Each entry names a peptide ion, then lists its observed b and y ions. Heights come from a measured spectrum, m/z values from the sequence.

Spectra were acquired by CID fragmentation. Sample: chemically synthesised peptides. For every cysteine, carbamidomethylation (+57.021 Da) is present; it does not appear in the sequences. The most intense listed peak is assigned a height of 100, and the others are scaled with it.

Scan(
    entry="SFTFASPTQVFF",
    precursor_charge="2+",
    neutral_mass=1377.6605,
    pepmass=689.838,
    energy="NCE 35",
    data=[(235.108,1,"b2"),(313.155,27,"y2"),(336.155,5,"b3"),(412.223,9,"y3"),(483.224,4,"b4"),(540.282,8,"y4"),(554.261,72,"b5"),(641.329,51,"y5"),(738.382,86,"y6"),(825.414,100,"y7"),(839.393,7,"b8"),(896.451,9,"y8"),(967.452,8,"b9"),(1043.520,8,"y9"),(1066.520,31,"b10"),(1213.589,16,"b11")]
)

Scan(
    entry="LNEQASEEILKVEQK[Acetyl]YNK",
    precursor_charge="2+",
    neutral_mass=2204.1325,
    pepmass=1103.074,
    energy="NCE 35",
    data=[(357.177,3,"b3"),(424.219,14,"y3"),(485.235,5,"b4"),(556.273,7,"b5"),(594.325,23,"y4"),(596.340,3,"y9++"),(628.330,2,"b11++"),(643.305,4,"b6"),(677.864,1,"b12++"),(717.404,4,"y11++"),(722.383,25,"y5"),(742.386,1,"b13++"),(772.347,5,"b7"),(781.925,3,"y12++"),(806.415,2,"b14++"),(825.441,8,"y13++"),(851.426,69,"y6"),(860.959,9,"y14++"),(891.468,6,"b15++"),(901.390,17,"b8"),(924.989,25,"y15++"),(950.494,100,"y7"),(972.999,8,"b16++"),(989.510,35,"y16++"),(1014.474,25,"b9"),(1030.021,12,"b17++"),(1046.531,18,"y17++"),(1078.589,98,"y8"),(1127.558,23,"b10"),(1191.673,82,"y9"),(1255.653,10,"b11"),(1304.757,50,"y10"),(1354.721,59,"b12"),(1433.800,44,"y11"),(1483.764,49,"b13"),(1562.842,18,"y12"),(1611.822,23,"b14"),(1649.875,39,"y13"),(1720.912,21,"y14"),(1781.928,20,"b15"),(1848.970,2,"y15"),(1944.991,14,"b16")]
)

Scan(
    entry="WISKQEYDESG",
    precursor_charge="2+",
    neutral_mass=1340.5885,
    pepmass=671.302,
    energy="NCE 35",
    data=[(292.114,6,"y3"),(300.171,28,"b2"),(387.203,4,"b3"),(407.141,6,"y4"),(515.298,5,"b4"),(521.720,2,"y9++"),(525.748,21,"b8++"),(570.204,20,"y5"),(578.262,9,"y10++"),(590.269,77,"b9++"),(633.786,87,"b10++"),(643.356,26,"b5"),(699.247,8,"y6"),(772.399,29,"b6"),(827.305,12,"y7"),(935.462,31,"b7"),(955.400,9,"y8"),(1042.432,100,"y9"),(1050.489,23,"b8"),(1155.516,3,"y10"),(1179.532,28,"b9")]
)

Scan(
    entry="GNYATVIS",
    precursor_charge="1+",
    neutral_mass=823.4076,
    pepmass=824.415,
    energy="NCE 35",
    data=[(419.250,2,"y4"),(490.287,8,"y5"),(507.220,6,"b5"),(606.288,100,"b6"),(653.350,2,"y6"),(719.372,90,"b7")]
)

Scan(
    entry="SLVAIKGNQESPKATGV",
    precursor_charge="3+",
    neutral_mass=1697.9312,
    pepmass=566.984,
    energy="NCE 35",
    data=[(201.123,6,"b2"),(300.192,5,"b3"),(371.229,3,"b4"),(456.269,3,"b9++"),(484.313,5,"b5"),(515.762,2,"y10++"),(520.790,8,"b10++"),(544.273,5,"y11++"),(572.340,3,"y6"),(608.320,6,"y12++"),(612.408,1,"b6"),(659.372,6,"y7"),(664.862,8,"y13++"),(700.381,45,"y14++"),(712.399,3,"b14++"),(749.915,100,"y15++"),(762.923,11,"b15++"),(783.472,2,"b8"),(788.415,2,"y8"),(791.433,22,"b16++")]
)

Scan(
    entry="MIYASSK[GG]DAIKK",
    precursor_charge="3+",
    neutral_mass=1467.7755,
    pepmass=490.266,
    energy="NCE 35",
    data=[(245.132,6,"b2"),(531.301,6,"y9++"),(612.833,100,"y10++"),(669.375,12,"y11++")]
)

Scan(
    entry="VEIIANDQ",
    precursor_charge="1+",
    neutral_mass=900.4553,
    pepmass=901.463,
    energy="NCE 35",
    data=[(262.103,3,"y2"),(342.202,12,"b3"),(376.146,10,"y3"),(447.183,51,"y4"),(455.286,22,"b4"),(526.324,42,"b5"),(560.267,58,"y5"),(640.366,42,"b6"),(673.352,34,"y6"),(755.393,100,"b7"),(802.394,4,"y7")]
)